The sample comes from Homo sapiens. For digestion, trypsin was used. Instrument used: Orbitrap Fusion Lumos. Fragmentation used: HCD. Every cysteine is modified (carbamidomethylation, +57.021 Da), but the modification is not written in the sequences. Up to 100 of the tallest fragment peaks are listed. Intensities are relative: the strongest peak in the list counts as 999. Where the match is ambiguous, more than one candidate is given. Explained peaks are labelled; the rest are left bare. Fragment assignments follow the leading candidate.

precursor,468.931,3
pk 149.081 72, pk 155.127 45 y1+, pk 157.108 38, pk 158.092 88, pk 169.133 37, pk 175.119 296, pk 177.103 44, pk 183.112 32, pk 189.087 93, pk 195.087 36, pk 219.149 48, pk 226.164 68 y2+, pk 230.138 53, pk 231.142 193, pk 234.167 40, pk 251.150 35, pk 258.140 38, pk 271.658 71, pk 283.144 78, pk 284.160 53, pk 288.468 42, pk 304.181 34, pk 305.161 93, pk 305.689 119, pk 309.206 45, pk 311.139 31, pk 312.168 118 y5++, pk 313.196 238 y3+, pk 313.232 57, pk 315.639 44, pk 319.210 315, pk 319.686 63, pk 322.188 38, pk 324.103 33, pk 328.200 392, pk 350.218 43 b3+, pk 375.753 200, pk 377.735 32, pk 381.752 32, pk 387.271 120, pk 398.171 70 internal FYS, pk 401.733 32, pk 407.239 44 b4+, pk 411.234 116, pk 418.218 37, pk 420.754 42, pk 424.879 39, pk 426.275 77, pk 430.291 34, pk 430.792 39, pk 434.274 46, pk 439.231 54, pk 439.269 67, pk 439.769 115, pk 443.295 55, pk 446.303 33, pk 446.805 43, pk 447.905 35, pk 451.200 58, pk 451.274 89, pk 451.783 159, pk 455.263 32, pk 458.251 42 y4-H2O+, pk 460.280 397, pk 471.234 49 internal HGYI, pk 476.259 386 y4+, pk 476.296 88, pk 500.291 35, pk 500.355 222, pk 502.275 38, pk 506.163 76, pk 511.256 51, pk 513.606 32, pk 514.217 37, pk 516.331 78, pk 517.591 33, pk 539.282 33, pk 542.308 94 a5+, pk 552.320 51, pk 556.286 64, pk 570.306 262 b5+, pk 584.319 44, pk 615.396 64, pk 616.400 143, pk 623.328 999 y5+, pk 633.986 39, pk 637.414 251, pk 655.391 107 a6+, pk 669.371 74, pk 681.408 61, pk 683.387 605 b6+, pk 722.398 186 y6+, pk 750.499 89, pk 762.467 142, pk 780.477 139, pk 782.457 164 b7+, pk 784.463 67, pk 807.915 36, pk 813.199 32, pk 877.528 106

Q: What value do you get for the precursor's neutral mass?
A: Multiplying (m/z − 1.00728) by 3 gives a neutral mass of 1403.771 Da.

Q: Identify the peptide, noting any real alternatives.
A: {"LVHGYIVFYSAK[Label:13C(6)15N(2)]": "high"}

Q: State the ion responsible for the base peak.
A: m/z 623.328 is due to y5+, that is, the last 5 residues (FYSAK), charge 1+.

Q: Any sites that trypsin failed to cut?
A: No missed cleavages.